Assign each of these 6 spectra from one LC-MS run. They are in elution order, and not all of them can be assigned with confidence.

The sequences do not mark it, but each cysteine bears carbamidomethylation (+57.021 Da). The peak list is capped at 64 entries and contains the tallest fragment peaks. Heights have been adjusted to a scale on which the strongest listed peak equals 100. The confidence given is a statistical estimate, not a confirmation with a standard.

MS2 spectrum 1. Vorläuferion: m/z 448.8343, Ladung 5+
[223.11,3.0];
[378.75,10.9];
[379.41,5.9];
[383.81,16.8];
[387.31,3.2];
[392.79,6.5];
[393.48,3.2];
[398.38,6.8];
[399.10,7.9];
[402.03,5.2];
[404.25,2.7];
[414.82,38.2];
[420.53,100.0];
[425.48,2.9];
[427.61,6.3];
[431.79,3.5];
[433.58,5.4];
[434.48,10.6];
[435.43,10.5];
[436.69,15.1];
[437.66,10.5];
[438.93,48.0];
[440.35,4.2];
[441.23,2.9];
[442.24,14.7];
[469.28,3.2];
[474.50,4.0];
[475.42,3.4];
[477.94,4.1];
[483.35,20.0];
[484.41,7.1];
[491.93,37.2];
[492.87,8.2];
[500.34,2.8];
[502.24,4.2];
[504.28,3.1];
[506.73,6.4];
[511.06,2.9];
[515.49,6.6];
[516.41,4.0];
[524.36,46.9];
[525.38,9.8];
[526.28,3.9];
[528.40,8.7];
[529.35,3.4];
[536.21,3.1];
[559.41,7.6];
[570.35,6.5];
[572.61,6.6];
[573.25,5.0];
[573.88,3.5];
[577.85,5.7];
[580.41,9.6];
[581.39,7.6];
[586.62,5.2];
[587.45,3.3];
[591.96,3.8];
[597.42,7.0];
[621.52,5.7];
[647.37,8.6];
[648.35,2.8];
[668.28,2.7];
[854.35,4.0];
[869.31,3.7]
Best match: WKPPMIDNPNYQGIWKPR, probability 0.75; alternatively anything else, probability 0.25
Peak identities: 378.75: y(6)^2, 420.53: y(10)^3, 491.93: b(8)^2, 524.36: y(8)^2

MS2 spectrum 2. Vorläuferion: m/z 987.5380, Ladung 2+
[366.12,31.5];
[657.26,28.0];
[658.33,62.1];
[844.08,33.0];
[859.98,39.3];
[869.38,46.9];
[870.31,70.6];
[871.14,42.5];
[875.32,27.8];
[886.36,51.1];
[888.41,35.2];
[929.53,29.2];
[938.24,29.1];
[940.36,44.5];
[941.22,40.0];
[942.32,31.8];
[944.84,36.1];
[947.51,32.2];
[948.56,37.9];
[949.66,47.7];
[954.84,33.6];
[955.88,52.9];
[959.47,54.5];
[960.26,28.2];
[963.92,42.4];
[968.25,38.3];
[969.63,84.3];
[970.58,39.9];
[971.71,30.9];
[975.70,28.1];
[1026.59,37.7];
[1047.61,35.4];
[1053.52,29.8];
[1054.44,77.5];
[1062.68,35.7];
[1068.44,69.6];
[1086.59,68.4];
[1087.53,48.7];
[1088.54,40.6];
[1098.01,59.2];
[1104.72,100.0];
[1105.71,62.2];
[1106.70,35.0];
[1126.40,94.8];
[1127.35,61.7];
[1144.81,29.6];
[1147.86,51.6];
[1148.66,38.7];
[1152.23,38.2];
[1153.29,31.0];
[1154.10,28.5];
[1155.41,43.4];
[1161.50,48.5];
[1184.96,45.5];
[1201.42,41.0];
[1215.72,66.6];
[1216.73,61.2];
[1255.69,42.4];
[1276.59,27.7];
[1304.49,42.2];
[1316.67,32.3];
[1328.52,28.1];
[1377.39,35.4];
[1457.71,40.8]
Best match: FAANINKESIIDVEGVVR, probability 0.90
Formula: C87H144N24O28 | Calculated monoisotopic mass: 1973.0582 Da | Share of listed intensity explained: 17% | Backbone bonds with an ion: 6 of 17
Peak identities: 658.33: y(6), 886.36: y(8), 888.41: b(8), 975.70: b(9), 1086.59: y(10), 1087.53: y(10) isotope, 1215.72: y(11), 1216.73: y(11) isotope, 1316.67: b(12), 1457.71: y(13)

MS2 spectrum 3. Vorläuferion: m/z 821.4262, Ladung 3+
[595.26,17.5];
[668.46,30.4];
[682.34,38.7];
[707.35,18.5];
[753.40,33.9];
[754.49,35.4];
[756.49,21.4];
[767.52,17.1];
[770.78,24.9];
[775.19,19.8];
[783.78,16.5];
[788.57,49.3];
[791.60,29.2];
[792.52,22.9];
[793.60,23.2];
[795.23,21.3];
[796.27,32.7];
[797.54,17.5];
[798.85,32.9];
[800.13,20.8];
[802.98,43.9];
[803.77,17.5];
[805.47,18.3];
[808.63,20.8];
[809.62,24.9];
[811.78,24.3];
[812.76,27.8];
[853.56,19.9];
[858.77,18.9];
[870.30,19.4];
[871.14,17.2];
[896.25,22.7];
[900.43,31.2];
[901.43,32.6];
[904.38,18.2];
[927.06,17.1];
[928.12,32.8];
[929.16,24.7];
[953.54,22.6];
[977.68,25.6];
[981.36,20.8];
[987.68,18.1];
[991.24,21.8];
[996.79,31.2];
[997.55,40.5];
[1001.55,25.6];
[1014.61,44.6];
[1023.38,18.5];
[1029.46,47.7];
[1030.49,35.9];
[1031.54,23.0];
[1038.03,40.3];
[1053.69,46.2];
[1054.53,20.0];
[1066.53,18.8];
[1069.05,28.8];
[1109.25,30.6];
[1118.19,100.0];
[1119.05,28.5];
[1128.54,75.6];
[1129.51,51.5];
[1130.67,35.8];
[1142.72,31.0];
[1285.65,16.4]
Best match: VKEISSLTQLSEEVKESAEEAR, probability 0.90
Formula: C103H176N28O41 | Calculated monoisotopic mass: 2461.2548 Da | Share of listed intensity explained: 21% | Backbone bonds with an ion: 9 of 21
Peak identities: 682.34: y(12)^2, 788.57: y(21)^3, 802.98: y(14)^2, 853.56: y(15)^2, 953.54: y(17)^2, 996.79: y(18)^2, 1053.69: y(19)^2, 1109.25: b(20)^2, 1118.19: y(20)^2

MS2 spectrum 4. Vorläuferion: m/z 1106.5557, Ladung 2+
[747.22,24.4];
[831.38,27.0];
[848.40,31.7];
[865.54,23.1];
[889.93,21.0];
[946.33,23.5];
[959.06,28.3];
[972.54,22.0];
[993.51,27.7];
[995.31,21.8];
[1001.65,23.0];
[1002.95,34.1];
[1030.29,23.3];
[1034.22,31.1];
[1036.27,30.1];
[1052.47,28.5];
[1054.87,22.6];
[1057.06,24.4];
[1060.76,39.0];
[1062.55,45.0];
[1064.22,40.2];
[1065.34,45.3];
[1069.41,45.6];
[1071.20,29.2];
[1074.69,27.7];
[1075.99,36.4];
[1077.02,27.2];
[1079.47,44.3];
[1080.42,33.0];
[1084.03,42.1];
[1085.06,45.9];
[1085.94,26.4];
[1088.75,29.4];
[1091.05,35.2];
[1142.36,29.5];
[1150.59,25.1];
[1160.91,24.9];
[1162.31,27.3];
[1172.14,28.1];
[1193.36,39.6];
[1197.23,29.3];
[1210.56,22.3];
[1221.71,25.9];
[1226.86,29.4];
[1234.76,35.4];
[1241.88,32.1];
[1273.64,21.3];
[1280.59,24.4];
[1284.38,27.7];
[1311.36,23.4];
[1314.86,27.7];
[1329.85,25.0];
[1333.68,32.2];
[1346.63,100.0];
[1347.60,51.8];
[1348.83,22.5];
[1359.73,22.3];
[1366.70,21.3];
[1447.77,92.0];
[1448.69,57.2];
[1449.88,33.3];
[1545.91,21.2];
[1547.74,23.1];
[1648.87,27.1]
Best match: CYQITVTPVFATGPGGSESLK, probability 0.90
Formula: C98H154N24O32S | Calculated monoisotopic mass: 2211.0882 Da | Share of listed intensity explained: 24% | Backbone bonds with an ion: 5 of 20
Peak identities: 747.22: b(6)-H2O, 831.38: y(9), 848.40: b(7)-H2O, 946.33: b(8)-NH3, 1062.55: b(9), 1150.59: y(12), 1280.59: b(11), 1346.63: y(14), 1347.60: y(14) isotope, 1447.77: y(15), 1448.69: y(15) isotope

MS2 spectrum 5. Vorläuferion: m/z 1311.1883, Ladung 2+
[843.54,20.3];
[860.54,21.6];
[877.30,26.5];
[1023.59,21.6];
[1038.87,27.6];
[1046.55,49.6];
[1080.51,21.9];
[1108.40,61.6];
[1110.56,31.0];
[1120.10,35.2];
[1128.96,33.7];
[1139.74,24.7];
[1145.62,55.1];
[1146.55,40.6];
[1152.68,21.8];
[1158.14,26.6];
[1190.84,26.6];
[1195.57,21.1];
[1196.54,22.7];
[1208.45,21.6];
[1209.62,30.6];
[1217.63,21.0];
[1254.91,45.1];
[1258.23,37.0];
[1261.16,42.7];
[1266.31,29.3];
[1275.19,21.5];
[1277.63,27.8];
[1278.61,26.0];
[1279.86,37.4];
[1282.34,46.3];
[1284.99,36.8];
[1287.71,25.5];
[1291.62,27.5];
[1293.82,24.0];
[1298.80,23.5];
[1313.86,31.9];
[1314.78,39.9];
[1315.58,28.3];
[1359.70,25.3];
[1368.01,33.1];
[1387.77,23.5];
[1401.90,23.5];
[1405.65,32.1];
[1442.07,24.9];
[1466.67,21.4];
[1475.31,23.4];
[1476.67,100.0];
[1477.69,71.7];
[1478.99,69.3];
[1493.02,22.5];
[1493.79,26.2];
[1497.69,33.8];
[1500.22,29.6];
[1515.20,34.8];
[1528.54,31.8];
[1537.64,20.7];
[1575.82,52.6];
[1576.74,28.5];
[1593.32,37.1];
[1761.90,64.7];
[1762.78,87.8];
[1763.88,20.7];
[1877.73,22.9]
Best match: LKYQVLDGEVYPPSVEQASVLMR, probability 0.90
Formula: C118H189N29O36S | Calculated monoisotopic mass: 2620.3571 Da | Share of listed intensity explained: 36% | Backbone bonds with an ion: 7 of 22
Peak identities: 843.54: b(7)-NH3, 860.54: b(7), 1046.55: b(9), 1145.62: b(10), 1146.55: b(10) isotope, 1190.84: y(21)^2, 1254.91: y(22)^2, 1291.62: b(11)-NH3, 1313.86: y(12), 1387.77: b(12)-H2O, 1405.65: b(12), 1476.67: y(13), 1477.69: y(13) isotope, 1575.82: y(14), 1576.74: y(14) isotope, 1761.90: y(16), 1762.78: y(16) isotope

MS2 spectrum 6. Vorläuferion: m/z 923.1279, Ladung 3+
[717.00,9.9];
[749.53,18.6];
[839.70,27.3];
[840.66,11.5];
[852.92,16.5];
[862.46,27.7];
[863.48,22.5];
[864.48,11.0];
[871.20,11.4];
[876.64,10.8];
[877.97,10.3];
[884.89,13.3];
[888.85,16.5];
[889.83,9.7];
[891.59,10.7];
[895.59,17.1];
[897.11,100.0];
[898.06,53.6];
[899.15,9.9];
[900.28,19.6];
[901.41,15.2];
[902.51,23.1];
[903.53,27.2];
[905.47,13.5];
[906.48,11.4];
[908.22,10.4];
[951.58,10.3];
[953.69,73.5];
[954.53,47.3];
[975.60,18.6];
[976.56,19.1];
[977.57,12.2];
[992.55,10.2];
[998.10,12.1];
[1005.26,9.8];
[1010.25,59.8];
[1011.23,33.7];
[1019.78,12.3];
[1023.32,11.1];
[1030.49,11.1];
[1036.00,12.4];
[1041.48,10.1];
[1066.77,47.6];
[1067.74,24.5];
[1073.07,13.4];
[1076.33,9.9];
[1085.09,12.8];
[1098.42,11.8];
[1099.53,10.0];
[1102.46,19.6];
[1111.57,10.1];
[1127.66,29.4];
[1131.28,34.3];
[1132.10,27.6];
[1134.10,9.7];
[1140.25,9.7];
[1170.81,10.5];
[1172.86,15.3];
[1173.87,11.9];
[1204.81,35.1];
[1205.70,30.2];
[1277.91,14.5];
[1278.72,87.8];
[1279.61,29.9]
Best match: VIFFELILDNMGEEVQGQEDWKK, probability 0.90
Formula: C126H191N29O39S | Calculated monoisotopic mass: 2766.3575 Da | Share of listed intensity explained: 32% | Backbone bonds with an ion: 7 of 22
Peak identities: 717.00: y(12)^2, 749.53: b(6), 839.70: y(14)^2, 862.46: b(7), 897.11: y(15)^2, 953.69: y(16)^2, 975.60: b(8), 1010.25: y(17)^2, 1066.77: y(18)^2, 1131.28: y(19)^2, 1204.81: y(20)^2 or b(10)

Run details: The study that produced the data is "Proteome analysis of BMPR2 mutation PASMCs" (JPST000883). Sample organism: Mus musculus. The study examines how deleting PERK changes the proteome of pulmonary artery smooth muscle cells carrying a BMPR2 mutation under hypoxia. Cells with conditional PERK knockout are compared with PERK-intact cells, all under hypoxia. Sample details: material: pulmonary artery smooth muscle cells; treatment: hypoxia. The sample was digested using trypsin. Tandem mass spectra were obtained on Orbitrap Fusion ETD. Fragment m/z values are accurate only to about 0.5.